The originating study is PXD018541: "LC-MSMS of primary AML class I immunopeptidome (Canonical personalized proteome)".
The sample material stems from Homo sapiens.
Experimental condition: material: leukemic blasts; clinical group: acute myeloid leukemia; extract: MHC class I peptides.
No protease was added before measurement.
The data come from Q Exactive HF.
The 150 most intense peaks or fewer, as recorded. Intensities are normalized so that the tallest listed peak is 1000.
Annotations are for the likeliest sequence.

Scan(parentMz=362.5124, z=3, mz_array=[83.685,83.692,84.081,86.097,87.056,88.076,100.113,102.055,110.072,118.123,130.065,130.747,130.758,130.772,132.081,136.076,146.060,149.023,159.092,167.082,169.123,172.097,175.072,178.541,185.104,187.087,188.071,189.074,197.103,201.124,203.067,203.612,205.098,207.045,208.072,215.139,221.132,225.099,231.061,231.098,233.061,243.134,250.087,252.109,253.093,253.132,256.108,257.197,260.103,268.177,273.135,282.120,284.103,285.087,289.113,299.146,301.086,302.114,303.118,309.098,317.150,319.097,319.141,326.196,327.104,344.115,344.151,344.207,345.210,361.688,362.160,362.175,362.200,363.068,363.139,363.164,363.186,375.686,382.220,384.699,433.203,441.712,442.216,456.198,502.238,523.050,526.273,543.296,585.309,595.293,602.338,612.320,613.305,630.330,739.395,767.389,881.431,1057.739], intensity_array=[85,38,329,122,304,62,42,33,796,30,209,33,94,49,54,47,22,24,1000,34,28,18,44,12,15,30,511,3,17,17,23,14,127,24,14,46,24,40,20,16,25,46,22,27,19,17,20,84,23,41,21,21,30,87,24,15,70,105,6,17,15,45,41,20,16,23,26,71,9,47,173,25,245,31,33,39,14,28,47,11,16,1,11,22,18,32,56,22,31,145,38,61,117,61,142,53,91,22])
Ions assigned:
  205.098 y1
  319.141 y2
  456.198 y3
  344.151 y6 2+
  543.296 b6
  630.330 b7
  767.389 b8
  881.431 b9
  187.087 y1-H2O
  302.114 y2-NH3
  268.177 b2-NH3
  382.220 b4-NH3
  526.273 b6-NH3
  612.320 b7-H2O
  613.305 b7-NH3
  375.686 b8-NH3 2+
  602.338 a7
  739.395 a8
  197.103 int SH-CO
  225.099 int SH
  252.109 int HN
  282.120 int GSH
  289.113 int GSGS
  84.081 imm. K-NH3
  87.056 imm. N
  110.072 imm. H
  159.092 imm. W
  303.118 y2-NH3 13C
Best match: KRGGSGSHNW [almost certain, 99%]
Modified residues: none
Mass error: -0.8 ppm
Explained intensity: 52%
Cleavages seen: 5 of 9
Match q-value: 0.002
Source protein: SERPINE1 mRNA-binding protein 1 (SERBP1, Q8NC51)
Protein positions: 215-224
Organism: Homo sapiens
Order taken from the database: K1-G4, S5-G6